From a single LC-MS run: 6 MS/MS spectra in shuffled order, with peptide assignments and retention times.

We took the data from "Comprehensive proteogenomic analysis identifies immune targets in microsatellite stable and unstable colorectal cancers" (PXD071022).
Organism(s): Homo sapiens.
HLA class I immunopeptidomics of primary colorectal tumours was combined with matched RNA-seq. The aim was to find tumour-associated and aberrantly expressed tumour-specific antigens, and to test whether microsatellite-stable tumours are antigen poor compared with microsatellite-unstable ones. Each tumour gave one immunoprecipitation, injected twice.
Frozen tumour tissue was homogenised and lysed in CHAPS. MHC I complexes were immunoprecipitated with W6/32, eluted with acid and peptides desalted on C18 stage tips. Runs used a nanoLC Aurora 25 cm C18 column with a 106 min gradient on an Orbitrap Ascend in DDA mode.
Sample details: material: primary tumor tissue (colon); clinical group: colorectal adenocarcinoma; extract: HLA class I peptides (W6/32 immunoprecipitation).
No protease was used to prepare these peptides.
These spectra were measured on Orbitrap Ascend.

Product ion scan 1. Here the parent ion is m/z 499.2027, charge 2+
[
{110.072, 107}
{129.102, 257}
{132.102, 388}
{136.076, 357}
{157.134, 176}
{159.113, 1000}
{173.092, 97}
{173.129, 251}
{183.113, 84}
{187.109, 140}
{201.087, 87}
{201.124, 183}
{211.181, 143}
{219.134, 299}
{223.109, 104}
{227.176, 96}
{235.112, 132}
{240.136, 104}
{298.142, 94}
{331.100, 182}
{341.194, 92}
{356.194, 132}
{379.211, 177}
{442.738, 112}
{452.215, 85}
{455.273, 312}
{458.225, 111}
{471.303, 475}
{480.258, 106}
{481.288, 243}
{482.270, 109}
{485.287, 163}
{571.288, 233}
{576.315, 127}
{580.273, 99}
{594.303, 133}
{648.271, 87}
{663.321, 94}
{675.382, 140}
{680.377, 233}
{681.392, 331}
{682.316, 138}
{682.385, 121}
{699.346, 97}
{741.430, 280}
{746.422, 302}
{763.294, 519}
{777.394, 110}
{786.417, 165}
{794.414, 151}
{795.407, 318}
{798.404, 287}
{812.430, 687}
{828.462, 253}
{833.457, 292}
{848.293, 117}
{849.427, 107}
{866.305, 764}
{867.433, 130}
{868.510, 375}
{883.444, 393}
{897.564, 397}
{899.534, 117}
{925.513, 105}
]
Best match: KEAESCDCL [secure]
Marked peaks: y_1 at 132.102 | y_2 at 235.112 | b_2-H2O at 240.136 | b_4 at 458.225 | b_6 at 648.271 | b_7 at 763.294 | b_8-H2O at 848.293 | b_8 at 866.305
Probably co-isolated: SVIQHTNSL, charge 2, m/z 499.77; its peaks: b_2 at 187.109 | y_2 at 219.134 | y_5 at 571.288 | y_6 at 699.346 | y_7 at 812.430 | b_8 at 867.433
Eluted at 39.8 min

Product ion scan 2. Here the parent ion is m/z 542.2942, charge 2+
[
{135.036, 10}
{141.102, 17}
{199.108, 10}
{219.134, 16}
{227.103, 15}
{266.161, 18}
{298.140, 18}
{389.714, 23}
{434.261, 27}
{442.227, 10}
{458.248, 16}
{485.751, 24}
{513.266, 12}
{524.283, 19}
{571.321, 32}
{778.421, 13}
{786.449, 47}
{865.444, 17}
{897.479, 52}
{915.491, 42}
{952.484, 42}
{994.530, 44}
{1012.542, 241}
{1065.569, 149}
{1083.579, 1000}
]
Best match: APESKHKSSL [secure]
Marked peaks: a_2 at 141.102 | y_2 at 219.134 | b_3 at 298.140 | b_7²⁺ at 389.714 | y_4 at 434.261 | int(PESK) at 442.227 | y_8²⁺ at 458.248 | b_5 at 513.266 | y_5 at 571.321 | b_7 at 778.421 | y_7 at 786.449 | y_8-H2O at 897.479 | y_8 at 915.491 | b_9 at 952.484 | y_9-H2O at 994.530 | y_9 at 1012.542 | p at 1083.579
Eluted at 9.5 min

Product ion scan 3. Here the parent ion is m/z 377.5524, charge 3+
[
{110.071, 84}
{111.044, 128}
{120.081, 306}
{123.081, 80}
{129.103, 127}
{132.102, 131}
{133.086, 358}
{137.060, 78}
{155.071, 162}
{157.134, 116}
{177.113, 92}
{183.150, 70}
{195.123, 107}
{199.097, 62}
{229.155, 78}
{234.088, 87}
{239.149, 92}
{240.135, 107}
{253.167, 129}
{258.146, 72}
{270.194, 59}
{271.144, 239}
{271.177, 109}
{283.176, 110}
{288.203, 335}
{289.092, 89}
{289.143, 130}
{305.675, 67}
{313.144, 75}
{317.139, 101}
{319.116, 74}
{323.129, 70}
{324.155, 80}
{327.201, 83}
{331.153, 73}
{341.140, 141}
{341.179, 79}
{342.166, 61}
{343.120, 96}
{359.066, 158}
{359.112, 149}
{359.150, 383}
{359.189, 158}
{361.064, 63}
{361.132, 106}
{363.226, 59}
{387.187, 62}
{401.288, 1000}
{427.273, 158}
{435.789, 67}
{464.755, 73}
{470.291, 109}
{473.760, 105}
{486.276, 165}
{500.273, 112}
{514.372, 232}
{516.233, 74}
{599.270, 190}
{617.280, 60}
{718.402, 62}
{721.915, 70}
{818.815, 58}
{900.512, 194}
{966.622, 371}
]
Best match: KEEETLLRL [secure]
Marked peaks: y_1 at 132.102 | b_2-H2O at 240.135 | b_2 at 258.146 | y_2-H2O at 270.194 | y_2-NH3 at 271.177 | y_2 at 288.203 | a_3 at 359.189 | b_3 at 387.187 | y_3 at 401.288 | b_8²⁺ at 500.273 | y_4 at 514.372 | b_4 at 516.233 | b_5-H2O at 599.270 | b_5 at 617.280
Eluted at 70.1 min

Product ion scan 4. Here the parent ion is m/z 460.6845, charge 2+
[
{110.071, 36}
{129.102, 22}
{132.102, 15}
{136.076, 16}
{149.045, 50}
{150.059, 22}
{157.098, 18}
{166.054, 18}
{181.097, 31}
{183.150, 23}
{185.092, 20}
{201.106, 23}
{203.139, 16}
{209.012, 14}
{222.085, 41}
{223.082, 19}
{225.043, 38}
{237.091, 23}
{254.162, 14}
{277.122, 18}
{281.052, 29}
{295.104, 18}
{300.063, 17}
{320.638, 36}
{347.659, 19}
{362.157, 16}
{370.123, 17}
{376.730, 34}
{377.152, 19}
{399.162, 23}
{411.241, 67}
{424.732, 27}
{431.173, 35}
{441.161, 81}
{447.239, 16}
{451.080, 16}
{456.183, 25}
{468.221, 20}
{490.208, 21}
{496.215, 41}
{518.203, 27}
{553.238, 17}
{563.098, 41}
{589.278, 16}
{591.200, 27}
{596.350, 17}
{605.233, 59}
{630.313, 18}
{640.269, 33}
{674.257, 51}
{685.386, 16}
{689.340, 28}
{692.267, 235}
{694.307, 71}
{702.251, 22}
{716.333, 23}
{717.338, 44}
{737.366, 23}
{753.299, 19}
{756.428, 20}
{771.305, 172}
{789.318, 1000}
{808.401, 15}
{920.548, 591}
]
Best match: MPSSSHGSM [secure]
Marked peaks: imm. H at 110.071 | y_1 at 150.059 | int(PS-CO) at 157.098 | int(PS) at 185.092 | a_2 at 201.106 | y_2 at 237.091 | b_8-H2O²⁺ at 377.152 | int(SSSH) at 399.162 | y_4 at 431.173 | int(PSSSH) at 496.215 | y_5 at 518.203 | int(PSSSHG) at 553.238 | y_6 at 605.233 | y_7-H2O at 674.257 | y_7 at 692.267 | b_8-H2O at 753.299 | b_8 at 771.305 | y_8 at 789.318
Eluted at 20.0 min

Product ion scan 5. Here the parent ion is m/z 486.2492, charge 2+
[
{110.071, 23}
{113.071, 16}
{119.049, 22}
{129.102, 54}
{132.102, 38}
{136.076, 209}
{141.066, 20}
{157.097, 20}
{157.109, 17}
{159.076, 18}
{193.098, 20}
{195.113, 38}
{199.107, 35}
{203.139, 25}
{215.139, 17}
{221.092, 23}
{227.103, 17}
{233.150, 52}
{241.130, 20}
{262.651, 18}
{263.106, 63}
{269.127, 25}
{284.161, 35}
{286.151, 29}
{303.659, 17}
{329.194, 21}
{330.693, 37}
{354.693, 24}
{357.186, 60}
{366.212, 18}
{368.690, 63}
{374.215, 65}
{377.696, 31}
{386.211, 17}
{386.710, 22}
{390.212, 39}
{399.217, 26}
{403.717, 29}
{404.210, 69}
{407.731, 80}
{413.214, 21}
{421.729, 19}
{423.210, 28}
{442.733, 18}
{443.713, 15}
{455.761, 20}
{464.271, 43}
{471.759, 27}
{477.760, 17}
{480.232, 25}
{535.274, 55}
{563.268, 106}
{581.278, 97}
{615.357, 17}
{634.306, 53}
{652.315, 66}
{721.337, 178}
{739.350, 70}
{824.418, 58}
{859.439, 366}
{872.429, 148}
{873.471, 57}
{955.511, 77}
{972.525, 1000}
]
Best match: REHGTASTL [secure]
Marked peaks: imm. H at 110.071 | y_1 at 132.102 | y_2-H2O at 215.139 | y_2 at 233.150 | b_2-NH3 at 269.127 | b_2 at 286.151 | b_3 at 423.210 | b_4 at 480.232 | b_5-H2O at 563.268 | b_5 at 581.278 | b_6-H2O at 634.306 | b_6 at 652.315 | b_7-H2O at 721.337 | b_7 at 739.350
Eluted at 14.4 min

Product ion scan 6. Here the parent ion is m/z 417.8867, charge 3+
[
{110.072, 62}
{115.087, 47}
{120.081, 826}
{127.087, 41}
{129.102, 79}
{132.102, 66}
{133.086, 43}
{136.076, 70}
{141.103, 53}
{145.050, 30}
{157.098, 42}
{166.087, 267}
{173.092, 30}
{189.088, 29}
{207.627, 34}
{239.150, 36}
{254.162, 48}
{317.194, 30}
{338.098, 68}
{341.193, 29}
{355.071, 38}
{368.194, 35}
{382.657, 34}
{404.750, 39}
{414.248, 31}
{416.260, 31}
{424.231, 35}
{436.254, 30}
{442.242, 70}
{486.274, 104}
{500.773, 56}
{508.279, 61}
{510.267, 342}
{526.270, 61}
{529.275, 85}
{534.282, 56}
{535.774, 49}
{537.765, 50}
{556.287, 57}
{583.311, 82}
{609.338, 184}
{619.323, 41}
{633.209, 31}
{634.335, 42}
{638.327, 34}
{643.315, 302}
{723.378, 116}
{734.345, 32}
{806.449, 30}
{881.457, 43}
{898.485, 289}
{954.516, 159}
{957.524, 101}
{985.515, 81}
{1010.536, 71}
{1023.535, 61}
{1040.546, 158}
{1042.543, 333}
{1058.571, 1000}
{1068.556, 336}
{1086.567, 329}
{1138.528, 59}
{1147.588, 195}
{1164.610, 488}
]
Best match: SPRTSNVRSTF [secure]
Marked peaks: imm. F at 120.081 | a_2 at 157.098 | y_1 at 166.087 | int(TS) at 189.088 | int(PR) at 254.162 | b_3 at 341.193 | a_4 at 414.248 | b_4-H2O at 424.231 | b_4 at 442.242 | y_4 at 510.267 | b_5 at 529.275 | y_9²⁺ at 534.282 | int(PRTSN) at 556.287 | y_5 at 609.338 | b_6 at 643.315 | y_6 at 723.378 | b_8-NH3 at 881.457 | b_8 at 898.485 | a_9 at 957.524 | b_9 at 985.515 | a_10 at 1058.571 | b_10-H2O at 1068.556 | b_10 at 1086.567 | y_10-NH3 at 1147.588 | y_10 at 1164.610
Eluted at 30.8 min